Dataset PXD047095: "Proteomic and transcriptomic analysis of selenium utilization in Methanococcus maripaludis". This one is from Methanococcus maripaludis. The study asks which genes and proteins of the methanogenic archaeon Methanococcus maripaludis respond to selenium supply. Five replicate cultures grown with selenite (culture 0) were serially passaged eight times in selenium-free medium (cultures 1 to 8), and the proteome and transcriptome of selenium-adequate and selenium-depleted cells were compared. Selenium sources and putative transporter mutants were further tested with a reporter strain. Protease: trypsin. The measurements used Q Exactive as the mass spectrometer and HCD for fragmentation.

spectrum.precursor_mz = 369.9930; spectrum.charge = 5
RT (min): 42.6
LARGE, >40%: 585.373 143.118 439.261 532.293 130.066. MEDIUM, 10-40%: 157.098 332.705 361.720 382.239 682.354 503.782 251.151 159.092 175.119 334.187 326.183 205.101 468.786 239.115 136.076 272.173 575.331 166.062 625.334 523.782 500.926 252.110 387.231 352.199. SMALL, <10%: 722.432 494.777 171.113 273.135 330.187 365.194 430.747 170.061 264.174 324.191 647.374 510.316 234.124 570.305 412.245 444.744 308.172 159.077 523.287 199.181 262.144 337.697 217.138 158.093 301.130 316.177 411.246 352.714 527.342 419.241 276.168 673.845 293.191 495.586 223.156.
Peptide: TMIHNWGENVHVRPR (prob. 0.99)
Monoisotopic mass: 1844.9217 Da
Intensity explained: 40%
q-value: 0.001
Specificity: one end was not made by the enzyme
Order taken from the database: T1-I3, V12-R13
Peak annotations: 158.093 is y1-NH3, 159.092 is immonium W, 175.119 is y1, 205.101 is a2, 264.174 is y4 2+, 272.173 is y2, 324.191 is y5-NH3 2+, 332.705 is y5 2+, 365.194 is int IHN, 382.239 is y6 2+, 411.246 is y3-NH3, 430.747 is y7-NH3 2+, 439.261 is y7 2+, 494.777 is y8-H2O 2+, 500.926 is y12 3+, 503.782 is y8 2+, 510.316 is y4-NH3, 523.287 is y9-H2O 2+, 523.782 is y9-NH3 2+, 527.342 is y4, 532.293 is y9 2+, 625.334 is y10 2+, 647.374 is y5-NH3, 673.845 is y11-NH3 2+, 682.354 is y11 2+